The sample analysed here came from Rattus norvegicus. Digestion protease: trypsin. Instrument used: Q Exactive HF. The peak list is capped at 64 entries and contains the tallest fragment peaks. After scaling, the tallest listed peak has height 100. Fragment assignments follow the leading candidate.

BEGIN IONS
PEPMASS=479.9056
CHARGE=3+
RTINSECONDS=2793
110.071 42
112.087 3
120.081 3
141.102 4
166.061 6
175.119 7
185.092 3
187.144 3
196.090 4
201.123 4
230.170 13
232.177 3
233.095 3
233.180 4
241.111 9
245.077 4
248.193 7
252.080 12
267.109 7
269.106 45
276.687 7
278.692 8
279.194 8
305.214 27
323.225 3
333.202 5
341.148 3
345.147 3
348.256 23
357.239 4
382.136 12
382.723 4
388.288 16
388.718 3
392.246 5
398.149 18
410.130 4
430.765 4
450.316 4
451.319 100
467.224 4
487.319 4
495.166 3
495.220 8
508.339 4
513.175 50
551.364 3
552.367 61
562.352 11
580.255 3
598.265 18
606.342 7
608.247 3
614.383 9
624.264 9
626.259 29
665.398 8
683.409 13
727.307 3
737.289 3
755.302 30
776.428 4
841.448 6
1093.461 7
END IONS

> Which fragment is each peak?
451.319 (y1+); 552.367 (y2+); 513.175 (b4+); 269.106 (b2+); 110.071 (immonium H); 755.302 (b6+); 626.259 (b5+); 305.214 (intact tag); 598.265 (a5+); 398.149 (b3+); 683.409 (y3+); 382.136 (internal HED); 241.111 (a2+); 495.220 (internal HEDI); 665.398 (y3-H2O+); 276.687 (y2++); 267.109 (internal HE); 333.202 (y3-H2O++); 245.077 (internal ED); 495.166 (b4-H2O+); 737.289 (b6-H2O+); 608.247 (b5-H2O+); 727.307 (a6+); 233.095 (internal MT)

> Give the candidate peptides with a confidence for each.
  MHEDIEMTK[+304.2071], probability 99%

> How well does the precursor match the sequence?
The computed m/z is 479.9061; the error is therefore -1.0 ppm.

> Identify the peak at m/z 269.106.
Peak m/z 269.106 -> b2+: the first 2 residues (MH), charge 1+.

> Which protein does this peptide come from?
Excitatory amino acid transporter 2 (Slc1a2, P31596), residues 509 to 517; the same sequence is also encoded elsewhere (other genes: 6).